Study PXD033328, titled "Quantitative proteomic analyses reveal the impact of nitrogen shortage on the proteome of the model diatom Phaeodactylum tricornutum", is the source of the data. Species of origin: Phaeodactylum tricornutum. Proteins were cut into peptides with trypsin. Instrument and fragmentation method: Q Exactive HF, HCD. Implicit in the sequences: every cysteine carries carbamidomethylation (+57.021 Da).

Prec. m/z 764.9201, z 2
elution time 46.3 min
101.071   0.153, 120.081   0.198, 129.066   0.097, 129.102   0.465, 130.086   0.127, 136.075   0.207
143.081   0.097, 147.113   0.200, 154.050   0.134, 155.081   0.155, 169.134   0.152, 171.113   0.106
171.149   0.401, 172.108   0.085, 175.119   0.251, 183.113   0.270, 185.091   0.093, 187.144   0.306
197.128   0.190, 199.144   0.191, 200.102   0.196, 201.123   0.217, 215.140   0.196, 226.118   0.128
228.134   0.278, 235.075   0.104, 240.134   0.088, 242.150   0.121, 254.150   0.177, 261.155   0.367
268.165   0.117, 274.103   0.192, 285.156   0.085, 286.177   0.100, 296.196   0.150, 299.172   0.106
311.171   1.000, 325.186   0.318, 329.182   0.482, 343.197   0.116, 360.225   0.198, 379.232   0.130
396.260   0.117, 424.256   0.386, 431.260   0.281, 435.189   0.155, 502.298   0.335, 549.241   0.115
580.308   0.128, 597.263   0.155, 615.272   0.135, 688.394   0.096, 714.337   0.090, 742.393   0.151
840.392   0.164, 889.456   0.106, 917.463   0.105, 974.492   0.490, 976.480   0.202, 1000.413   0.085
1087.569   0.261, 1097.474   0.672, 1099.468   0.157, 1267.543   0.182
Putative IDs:
1) GAVTIIGGGDSVAAVNK 99%
Calculated mass: 1527.8257 Da | Intensity explained: 42% | Bonds covered: 12 of 16 | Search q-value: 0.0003 | Source protein: Phosphoglycerate kinase (PGK2, Q9LLY5) | Taxon: Phaeodactylum tricornutum | Observed mass: 1527.826 Da
Explained peaks:
ion	m/z
y1	147.113
y2	261.155
y3	360.225
y4	431.260
y5	502.298
y7	688.394
y10	917.463
y11	974.492
y12	1087.569
b2	129.066
b3	228.134
b4	329.182
y1-H2O	129.102
y1-NH3	130.086
y3-NH3	343.197
b4-H2O	311.171
b5-H2O	424.256
a2	101.071
internal-VAA	242.150
internal-AVN	285.156